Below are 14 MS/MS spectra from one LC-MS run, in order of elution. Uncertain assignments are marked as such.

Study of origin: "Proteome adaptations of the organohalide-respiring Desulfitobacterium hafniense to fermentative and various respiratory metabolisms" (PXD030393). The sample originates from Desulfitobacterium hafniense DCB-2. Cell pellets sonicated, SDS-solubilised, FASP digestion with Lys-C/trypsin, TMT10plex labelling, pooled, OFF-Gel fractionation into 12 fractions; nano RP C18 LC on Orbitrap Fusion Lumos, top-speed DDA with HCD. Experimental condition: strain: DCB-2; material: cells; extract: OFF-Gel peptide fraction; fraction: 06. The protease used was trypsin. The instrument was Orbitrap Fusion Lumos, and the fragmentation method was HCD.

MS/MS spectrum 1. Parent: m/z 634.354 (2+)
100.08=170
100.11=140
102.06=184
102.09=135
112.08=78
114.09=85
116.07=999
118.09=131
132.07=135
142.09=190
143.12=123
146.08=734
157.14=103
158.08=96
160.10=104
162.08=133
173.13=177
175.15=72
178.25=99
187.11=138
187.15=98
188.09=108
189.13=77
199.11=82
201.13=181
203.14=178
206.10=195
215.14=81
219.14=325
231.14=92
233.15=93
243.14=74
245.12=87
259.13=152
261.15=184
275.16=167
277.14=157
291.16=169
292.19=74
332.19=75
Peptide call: no reliable match

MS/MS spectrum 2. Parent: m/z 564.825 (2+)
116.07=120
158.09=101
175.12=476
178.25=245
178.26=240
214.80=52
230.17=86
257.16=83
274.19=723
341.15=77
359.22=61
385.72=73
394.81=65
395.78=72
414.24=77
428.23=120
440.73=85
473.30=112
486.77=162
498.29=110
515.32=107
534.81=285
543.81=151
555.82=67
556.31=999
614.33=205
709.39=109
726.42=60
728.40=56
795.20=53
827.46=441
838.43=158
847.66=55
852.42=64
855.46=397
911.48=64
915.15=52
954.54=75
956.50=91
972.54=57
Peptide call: (tmt)-ERPNEVR (prob. 70%)
Fragment ions:
| m/z | ion |
|---|---|
| 175.12 | y(1) |
| 274.19 | y(2) |
| 614.33 | y(5) |
| 385.72 | y(6)++ |
| 359.22 | b(1) |
| 515.32 | b(2) |
| 726.42 | b(4) |
| 855.46 | b(5) |
| 428.23 | b(5)++ |
| 158.09 | y(1)-NH3 |
| 257.16 | y(2)-NH3 |
| 498.29 | b(2)-NH3 |
| 709.39 | b(4)-NH3 |
| 838.43 | b(5)-NH3 |
| 827.46 | a(5) |
| 555.82 | precursor-H2O++ |
| 556.31 | precursor-NH3++ |
| 341.15 | int PNE |
| 230.17 | intact tag |

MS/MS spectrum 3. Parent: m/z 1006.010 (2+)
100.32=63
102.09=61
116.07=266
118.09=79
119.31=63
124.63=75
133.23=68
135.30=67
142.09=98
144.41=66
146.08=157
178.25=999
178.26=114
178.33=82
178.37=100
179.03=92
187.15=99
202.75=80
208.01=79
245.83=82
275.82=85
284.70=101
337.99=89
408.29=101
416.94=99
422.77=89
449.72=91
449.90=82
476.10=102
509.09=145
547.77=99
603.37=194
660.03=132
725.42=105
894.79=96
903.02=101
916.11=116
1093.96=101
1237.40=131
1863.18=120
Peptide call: no confident match

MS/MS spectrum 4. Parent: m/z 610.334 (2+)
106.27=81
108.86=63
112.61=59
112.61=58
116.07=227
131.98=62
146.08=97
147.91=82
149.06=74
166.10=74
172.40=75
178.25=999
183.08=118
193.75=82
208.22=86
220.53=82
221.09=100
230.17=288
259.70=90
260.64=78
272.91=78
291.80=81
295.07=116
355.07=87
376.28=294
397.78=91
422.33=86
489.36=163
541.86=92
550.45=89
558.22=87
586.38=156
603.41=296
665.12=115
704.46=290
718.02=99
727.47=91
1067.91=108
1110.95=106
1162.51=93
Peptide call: none found

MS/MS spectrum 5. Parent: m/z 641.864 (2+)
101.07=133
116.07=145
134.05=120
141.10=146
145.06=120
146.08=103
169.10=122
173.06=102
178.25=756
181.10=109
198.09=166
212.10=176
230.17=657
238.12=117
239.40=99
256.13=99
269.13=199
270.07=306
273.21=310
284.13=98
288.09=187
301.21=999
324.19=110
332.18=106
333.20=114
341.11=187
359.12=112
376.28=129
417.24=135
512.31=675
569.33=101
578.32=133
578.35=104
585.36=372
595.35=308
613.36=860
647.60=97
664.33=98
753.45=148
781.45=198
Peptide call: unassigned

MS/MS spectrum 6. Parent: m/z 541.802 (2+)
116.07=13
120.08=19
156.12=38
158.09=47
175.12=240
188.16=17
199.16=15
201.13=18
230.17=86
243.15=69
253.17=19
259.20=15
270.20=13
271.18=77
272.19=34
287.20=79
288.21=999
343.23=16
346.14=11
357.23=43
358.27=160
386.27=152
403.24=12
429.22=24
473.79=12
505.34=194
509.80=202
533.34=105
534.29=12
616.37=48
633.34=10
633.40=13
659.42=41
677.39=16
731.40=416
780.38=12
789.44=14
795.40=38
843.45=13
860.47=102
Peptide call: (tmt)-GVFM(ox)DIR (prob. 90%)
Fragment ions:
| m/z | ion |
|---|---|
| 175.12 | y(1) |
| 288.21 | y(2) |
| 403.24 | y(3) |
| 287.20 | b(1) |
| 386.27 | b(2) |
| 533.34 | b(3) |
| 795.40 | b(5) |
| 158.09 | y(1)-NH3 |
| 270.20 | y(2)-H2O |
| 271.18 | y(2)-NH3 |
| 633.34 | y(5)-CH4SO |
| 616.37 | b(4)-CH4SO |
| 731.40 | b(5)-CH4SO |
| 259.20 | a(1) |
| 358.27 | a(2) |
| 505.34 | a(3) |
| 509.80 | precursor-CH4SO++ |
| 120.08 | immonium F |
| 230.17 | intact tag |

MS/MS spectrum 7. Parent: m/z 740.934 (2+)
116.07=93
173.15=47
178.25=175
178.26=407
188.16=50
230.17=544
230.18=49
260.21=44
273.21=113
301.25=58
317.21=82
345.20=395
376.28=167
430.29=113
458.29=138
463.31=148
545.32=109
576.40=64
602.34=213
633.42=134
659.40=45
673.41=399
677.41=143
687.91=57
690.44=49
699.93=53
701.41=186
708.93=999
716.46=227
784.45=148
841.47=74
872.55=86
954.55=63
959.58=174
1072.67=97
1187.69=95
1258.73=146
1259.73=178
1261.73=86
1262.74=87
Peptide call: (tmt)-DISGVM(ox)GISK(tmt) (prob. 99%)
Fragment ions:
| m/z | ion |
|---|---|
| 376.28 | y(1) |
| 463.31 | y(2) |
| 576.40 | y(3) |
| 633.42 | y(4) |
| 345.20 | b(1) |
| 458.29 | b(2) |
| 545.32 | b(3) |
| 602.34 | b(4) |
| 701.41 | b(5) |
| 716.46 | y(5)-CH4SO |
| 872.55 | y(7)-CH4SO |
| 959.58 | y(8)-CH4SO |
| 1072.67 | y(9)-CH4SO |
| 784.45 | b(6)-CH4SO |
| 841.47 | b(7)-CH4SO |
| 954.55 | b(8)-CH4SO |
| 317.21 | a(1) |
| 430.29 | a(2) |
| 673.41 | a(5) |
| 708.93 | precursor-CH4SO++ |
| 230.17 | intact tag |

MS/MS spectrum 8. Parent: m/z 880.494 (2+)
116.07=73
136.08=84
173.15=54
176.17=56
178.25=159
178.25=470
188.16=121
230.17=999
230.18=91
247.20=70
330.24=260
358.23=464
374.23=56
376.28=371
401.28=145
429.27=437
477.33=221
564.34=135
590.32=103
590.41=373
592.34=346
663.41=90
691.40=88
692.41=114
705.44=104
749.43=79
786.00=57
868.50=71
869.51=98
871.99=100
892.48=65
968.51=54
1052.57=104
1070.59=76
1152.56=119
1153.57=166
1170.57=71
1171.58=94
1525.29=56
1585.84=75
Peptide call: not identified

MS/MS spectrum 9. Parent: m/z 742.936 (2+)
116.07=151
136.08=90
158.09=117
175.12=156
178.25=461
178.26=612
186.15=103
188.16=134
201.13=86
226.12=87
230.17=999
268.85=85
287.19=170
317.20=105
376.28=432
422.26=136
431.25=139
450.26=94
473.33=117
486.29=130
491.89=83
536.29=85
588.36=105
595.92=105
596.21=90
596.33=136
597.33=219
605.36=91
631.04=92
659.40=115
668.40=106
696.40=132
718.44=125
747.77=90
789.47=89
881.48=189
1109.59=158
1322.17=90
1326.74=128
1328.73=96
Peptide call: (tmt)-GYFVANLDK(tmt) (prob. 95%)
Fragment ions:
| m/z | ion |
|---|---|
| 376.28 | y(1) |
| 718.44 | y(4) |
| 789.47 | y(5) |
| 287.19 | b(1) |
| 450.26 | b(2) |
| 597.33 | b(3) |
| 696.40 | b(4) |
| 881.48 | b(6) |
| 1109.59 | b(8) |
| 422.26 | a(2) |
| 668.40 | a(4) |
| 136.08 | immonium Y |
| 230.17 | intact tag |

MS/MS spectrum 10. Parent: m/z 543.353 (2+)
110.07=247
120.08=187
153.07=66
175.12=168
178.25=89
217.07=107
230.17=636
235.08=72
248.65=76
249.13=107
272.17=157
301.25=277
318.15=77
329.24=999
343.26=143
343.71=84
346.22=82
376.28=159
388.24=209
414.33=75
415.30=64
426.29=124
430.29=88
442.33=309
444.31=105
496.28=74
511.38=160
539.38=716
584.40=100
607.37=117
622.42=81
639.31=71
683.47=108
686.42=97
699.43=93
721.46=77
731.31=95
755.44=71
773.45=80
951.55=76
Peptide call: (tmt)-LGLADVIR (prob. 85%)
Fragment ions:
| m/z | ion |
|---|---|
| 175.12 | y(1) |
| 343.26 | b(1) |
| 584.40 | b(4) |
| 699.43 | b(5) |
| 230.17 | intact tag |

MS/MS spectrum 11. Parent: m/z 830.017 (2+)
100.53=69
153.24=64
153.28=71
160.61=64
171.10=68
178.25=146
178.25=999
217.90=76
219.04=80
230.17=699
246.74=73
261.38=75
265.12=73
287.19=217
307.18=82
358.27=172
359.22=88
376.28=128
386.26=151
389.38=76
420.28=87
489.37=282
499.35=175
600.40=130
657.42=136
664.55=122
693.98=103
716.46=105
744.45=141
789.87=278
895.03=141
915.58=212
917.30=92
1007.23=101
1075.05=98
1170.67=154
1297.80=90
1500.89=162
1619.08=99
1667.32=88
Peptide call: (tmt)-GVLTGSPITDLK(tmt) (prob. 98%)
Fragment ions:
| m/z | ion |
|---|---|
| 376.28 | y(1) |
| 489.37 | y(2) |
| 915.58 | y(6) |
| 287.19 | b(1) |
| 386.26 | b(2) |
| 499.35 | b(3) |
| 600.40 | b(4) |
| 657.42 | b(5) |
| 744.45 | b(6) |
| 1170.67 | b(10) |
| 358.27 | a(2) |
| 716.46 | a(6) |
| 230.17 | intact tag |

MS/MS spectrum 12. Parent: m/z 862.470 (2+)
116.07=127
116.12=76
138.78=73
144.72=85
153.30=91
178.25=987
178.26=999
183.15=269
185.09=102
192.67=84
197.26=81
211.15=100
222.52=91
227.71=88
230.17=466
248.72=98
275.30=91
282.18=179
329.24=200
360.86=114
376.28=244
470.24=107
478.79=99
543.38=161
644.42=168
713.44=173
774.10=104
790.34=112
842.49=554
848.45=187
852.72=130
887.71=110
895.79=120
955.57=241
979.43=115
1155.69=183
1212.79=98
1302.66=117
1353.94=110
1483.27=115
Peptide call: unknown

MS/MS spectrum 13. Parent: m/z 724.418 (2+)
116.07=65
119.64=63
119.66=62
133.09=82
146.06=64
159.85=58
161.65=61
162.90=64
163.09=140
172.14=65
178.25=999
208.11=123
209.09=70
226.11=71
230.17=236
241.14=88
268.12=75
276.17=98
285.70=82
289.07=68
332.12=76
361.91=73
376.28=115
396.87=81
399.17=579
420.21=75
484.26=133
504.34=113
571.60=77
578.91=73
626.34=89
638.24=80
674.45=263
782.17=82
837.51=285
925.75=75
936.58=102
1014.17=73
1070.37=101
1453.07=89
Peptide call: no reliable match

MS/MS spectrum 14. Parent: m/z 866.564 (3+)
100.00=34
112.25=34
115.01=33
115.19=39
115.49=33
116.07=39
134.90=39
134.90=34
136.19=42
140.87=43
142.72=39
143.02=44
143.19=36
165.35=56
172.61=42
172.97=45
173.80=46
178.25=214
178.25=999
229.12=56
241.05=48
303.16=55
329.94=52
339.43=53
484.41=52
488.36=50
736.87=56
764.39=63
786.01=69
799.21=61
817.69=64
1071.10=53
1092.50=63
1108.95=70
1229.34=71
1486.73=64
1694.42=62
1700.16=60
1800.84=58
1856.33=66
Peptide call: not identified